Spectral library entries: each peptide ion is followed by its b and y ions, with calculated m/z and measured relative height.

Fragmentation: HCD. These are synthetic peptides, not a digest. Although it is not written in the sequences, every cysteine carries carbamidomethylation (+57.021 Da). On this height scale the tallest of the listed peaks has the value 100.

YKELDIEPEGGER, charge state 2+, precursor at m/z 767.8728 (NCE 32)
175.119:9 "y1"
292.166:43 "b2"
361.183:2 "y3"
418.204:17 "y4"
421.208:37 "b3"
534.292:11 "b4"
547.247:2 "y5"
644.300:82 "y6"
649.319:17 "b5"
686.341:26 "y12^2+"
762.403:7 "b6"
773.342:47 "y7"
886.427:57 "y8"
891.446:8 "b7"
1001.453:70 "y9"
1114.537:61 "y10"
1243.580:100 "y11"
1371.675:1 "y12"

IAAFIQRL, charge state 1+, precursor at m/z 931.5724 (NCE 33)
185.128:3 "b2"
256.166:18 "b3"
288.203:4 "y2"
403.234:25 "b4"
416.262:4 "y3"
516.318:6 "b5"
529.346:2 "y4"
644.377:3 "b6"
800.478:12 "b7"
818.488:100 "y7"

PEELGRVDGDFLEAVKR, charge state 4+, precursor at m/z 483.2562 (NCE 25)
227.103:25 "b2"
237.163:25 "y4^2+"
301.685:12 "y5^2+"
356.145:12 "b3"
402.282:25 "y3"
431.761:25 "y7^2+"
448.727:62 "b8^2+"
473.319:62 "y4"
487.932:25 "y13^3+"
517.785:62 "y9^2+"
525.626:25 "y14^3+"
534.751:62 "b10^2+"
568.641:100 "y15^3+"
602.362:88 "y5"
608.286:75 "b11^2+"
611.655:62 "y16^3+"
664.828:12 "b12^2+"
729.349:25 "b13^2+"

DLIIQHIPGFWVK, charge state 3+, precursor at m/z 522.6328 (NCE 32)
147.113:12 "y1"
229.118:40 "b2"
246.181:7 "y2"
342.202:7 "b3"
367.205:9 "y6^2+"
432.261:6 "y3"
556.306:6 "y9^2+"
579.329:3 "y4"
612.848:16 "y10^2+"
636.350:6 "y5"
669.390:27 "y11^2+"
720.404:4 "b6"
733.403:100 "y6"
846.487:18 "y7"
983.546:16 "y8"
1111.605:3 "y9"

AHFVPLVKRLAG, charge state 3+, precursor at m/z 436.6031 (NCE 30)
147.076:4 "y2"
209.103:49 "b2"
276.650:5 "b5^2+"
322.216:10 "y6^2+"
356.172:15 "b3"
378.758:3 "y7^2+"
416.262:7 "y4"
427.285:100 "y8^2+"
455.240:35 "b4"
476.819:7 "y9^2+"
544.357:51 "y5"
550.353:13 "y10^2+"
552.293:10 "b5"
643.425:46 "y6"
665.377:9 "b6"
756.509:11 "y7"
853.562:34 "y8"

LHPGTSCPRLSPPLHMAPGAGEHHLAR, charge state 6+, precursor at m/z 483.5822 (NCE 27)
175.119:8 "y1"
246.156:7 "y2"
248.653:9 "y4^2+"
251.150:100 "b2"
273.812:7 "y7^3+"
297.156:3 "b6^2+"
297.491:5 "y8^3+"
317.183:26 "y5^2+"
348.203:2 "b3"
348.849:13 "y10^3+"
359.240:15 "y3"
381.704:2 "y6^2+"
405.224:3 "b4"
410.215:51 "y7^2+"
435.224:1 "b12^3+"
445.733:24 "y8^2+"
461.895:22 "y13^3+"
467.575:11 "b13^3+"
474.244:47 "y9^2+"
496.299:27 "y4"
499.590:2 "y14^3+"
506.272:3 "b5"
522.770:64 "y10^2+"
531.940:12 "y15^3+"
550.956:12 "b15^3+"
558.289:23 "y11^2+"
560.290:3 "b10^2+"
564.291:6 "y16^3+"
593.304:4 "b6"
594.636:7 "b16^3+"
603.806:13 "b11^2+"
618.315:23 "b17^3+"
623.809:22 "y12^2+"
633.358:13 "y5"
652.332:3 "b12^2+"
669.673:7 "b19^3+"
692.339:6 "y13^2+"
693.352:3 "b20^3+"
700.859:14 "b13^2+"
755.374:2 "b22^3+"
757.401:6 "b14^2+"
819.422:2 "y7"
825.930:2 "b15^2+"
891.451:1 "b16^2+"
928.462:1 "y26^3+"
947.481:3 "y9"
1044.533:5 "y10"

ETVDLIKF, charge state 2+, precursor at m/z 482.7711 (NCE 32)
166.086:24 "y1"
231.098:11 "b2"
294.181:100 "y2"
407.265:20 "y3"
445.193:4 "b4"
520.349:18 "y4"
558.277:2 "b5"
635.376:54 "y5"
734.445:18 "y6"
835.492:3 "y7"

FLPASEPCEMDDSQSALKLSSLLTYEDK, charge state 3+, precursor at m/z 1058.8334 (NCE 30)
147.113:10 "y1"
261.160:39 "b2"
262.140:39 "y2"
358.213:6 "b3"
391.182:26 "y3"
554.246:45 "y4"
645.324:6 "b6"
648.856:10 "y11^2+"
655.293:58 "y5"
768.377:39 "y6"
881.461:16 "y7"
949.491:6 "y17^2+"
968.494:23 "y8"
1055.526:65 "y9"
1072.525:19 "y19^2+"
1168.610:61 "y10"
1265.588:100 "y22^2+"
1296.705:23 "y11"
1373.625:19 "y24^2+"
1409.789:13 "y12"
1457.670:16 "y26^2+"
1567.858:6 "y14"

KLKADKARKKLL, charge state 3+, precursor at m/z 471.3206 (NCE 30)
132.102:16 "y1"
242.186:8 "b2"
245.186:6 "y2"
428.808:33 "y7^2+"
520.340:21 "b9^2+"
521.840:17 "y9^2+"
556.345:9 "b5"
584.388:19 "b10^2+"
585.888:100 "y10^2+"
640.930:13 "b11^2+"
642.430:89 "y11^2+"
728.514:7 "y6"

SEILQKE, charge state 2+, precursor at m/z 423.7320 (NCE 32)
148.060:8 "y1"
217.082:100 "b2"
276.155:84 "y2"
330.166:15 "b3"
404.214:23 "y3"
517.298:40 "y4"
630.382:33 "y5"

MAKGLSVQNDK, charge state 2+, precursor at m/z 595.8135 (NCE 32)
147.113:10 "y1"
203.085:9 "b2"
262.140:8 "y2"
302.158:1 "y5^2+"
331.180:6 "b3"
376.183:17 "y3"
388.201:12 "b4"
494.775:83 "y9^2+"
501.285:13 "b5"
504.241:12 "y4"
530.293:26 "y10^2+"
588.317:3 "b6"
603.310:12 "y5"
687.386:5 "b7"
690.342:41 "y6"
803.426:16 "y7"
815.444:3 "b8"
860.447:100 "y8"
929.487:2 "b9"
988.542:21 "y9"
1044.514:5 "b10"
1059.579:9 "y10"